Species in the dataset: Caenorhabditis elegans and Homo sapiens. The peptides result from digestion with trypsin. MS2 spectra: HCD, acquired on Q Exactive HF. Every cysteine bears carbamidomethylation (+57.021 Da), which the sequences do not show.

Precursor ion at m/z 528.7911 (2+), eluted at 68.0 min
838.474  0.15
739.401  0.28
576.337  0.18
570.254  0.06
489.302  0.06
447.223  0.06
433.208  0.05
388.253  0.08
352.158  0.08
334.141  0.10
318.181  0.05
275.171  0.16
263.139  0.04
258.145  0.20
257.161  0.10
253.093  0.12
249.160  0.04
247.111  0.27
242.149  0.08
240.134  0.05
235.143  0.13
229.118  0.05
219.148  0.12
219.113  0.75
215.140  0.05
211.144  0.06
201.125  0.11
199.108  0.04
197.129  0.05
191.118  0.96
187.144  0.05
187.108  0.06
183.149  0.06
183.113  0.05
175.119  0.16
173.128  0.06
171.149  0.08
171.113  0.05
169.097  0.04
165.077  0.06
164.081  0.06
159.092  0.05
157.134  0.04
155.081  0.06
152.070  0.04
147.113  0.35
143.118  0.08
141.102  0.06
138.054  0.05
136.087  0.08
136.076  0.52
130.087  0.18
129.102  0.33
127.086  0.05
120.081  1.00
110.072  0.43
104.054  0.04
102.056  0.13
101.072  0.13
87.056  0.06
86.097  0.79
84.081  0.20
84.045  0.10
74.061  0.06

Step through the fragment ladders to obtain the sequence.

Precursor at m/z 528.7911 and 2+, hence neutral mass 1055.568 Da.

We read the y series from the C-terminus, starting from water plus a proton (19.018):
y1 147.113: +128.095 = K
y2 275.171: +128.058 = Q
y3 388.253: +113.082 = L/I
y4 489.302: +101.049 = T
y5 576.337: +87.035 = S
y6 739.401: +163.064 = Y
y7 838.474: +99.073 = V
From: last y ion; to: whole peptide (MH+); difference: 218.10 = a gap, perhaps A + F

b series, N-terminal end first, starting from the mass of a proton (1.007):
b2 219.113: +218.106 = a gap, perhaps A + F
b3 318.181: +99.068 = V

These steps get as far as {218.106}VYSTLQK, leaving the gaps open. L stands for leucine or isoleucine, which have the same mass.

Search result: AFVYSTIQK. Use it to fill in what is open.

AF weighs 218.106, for the gap of 218.106.
The peptide's calculated mass is 1055.565 Da.

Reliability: 0.99
What each peak is:
mz,ion
120.081,imm. F
191.118,a2+
86.097,imm. L/I
219.113,b2+
136.076,imm. Y
147.113,y1+
129.102,y1-H2O+
739.401,y6+
84.081,imm. K-NH3
258.145,y2-NH3+
130.087,y1-NH3+
576.337,y5+
275.171,y2+
838.474,y7+
235.143,int VY-CO
101.072,imm. Q
257.161,y2-H2O+
84.045,imm. Q-NH3
388.253,y3+
242.149,int IQ
74.061,imm. T
489.302,y4+
215.140,int TI
318.181,b3+
187.144,int TI-CO
197.129,int TI-H2O
263.139,int VY